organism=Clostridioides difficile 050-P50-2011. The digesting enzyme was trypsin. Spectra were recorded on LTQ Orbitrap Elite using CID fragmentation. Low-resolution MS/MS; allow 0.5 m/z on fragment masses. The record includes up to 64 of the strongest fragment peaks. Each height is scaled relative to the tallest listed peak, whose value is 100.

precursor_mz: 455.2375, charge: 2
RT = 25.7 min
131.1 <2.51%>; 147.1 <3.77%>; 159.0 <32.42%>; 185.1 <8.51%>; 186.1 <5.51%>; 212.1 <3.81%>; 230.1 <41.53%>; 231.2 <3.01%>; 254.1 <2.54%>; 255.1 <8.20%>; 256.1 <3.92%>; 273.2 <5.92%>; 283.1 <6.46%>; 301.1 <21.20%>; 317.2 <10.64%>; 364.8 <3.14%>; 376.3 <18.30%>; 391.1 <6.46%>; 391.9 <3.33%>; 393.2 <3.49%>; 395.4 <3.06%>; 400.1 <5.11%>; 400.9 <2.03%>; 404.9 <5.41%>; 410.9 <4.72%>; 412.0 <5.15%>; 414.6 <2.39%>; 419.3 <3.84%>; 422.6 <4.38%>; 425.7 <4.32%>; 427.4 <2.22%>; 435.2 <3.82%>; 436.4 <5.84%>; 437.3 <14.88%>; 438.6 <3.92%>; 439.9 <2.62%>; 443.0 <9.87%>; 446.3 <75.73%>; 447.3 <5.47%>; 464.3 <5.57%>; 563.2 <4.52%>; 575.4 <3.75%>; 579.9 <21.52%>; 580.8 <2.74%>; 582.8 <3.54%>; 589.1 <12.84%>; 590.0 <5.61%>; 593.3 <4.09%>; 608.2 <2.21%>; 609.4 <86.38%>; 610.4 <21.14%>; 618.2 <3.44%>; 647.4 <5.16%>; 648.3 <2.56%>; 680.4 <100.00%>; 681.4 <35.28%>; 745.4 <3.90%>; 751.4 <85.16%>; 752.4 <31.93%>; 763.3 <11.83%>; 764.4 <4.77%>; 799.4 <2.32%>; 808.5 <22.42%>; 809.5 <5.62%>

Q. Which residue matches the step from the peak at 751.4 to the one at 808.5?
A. They sit 57.1 apart, and that matches glycine (G) (residue mass 57.0).

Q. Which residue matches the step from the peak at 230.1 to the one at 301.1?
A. Taking the difference yields 71.0, in agreement with alanine (A), residue mass 71.0.

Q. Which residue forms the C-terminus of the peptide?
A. K = lysine.

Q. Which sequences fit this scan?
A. TGAAYEGIK - 0.99

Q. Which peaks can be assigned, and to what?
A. 131.1 (a2+), 147.1 (y1+), 159.0 (b2+), 212.1 (b3-H2O+), 230.1 (b3+), 273.2 (a4+), 283.1 (b4-H2O+), 301.1 (b4+), 317.2 (y3+), 376.3 (y7++), 464.3 (b5+), 593.3 (b6+), 609.4 (y5+), 610.4 (y5+ iso1), 680.4 (y6+), 681.4 (y6+ iso1), 745.4 (b8-H2O+), 751.4 (y7+), 752.4 (y7+ iso1), 763.3 (b8+), 764.4 (b8+ iso1), 808.5 (y8+), 809.5 (y8+ iso1)

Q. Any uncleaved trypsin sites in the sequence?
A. No, none.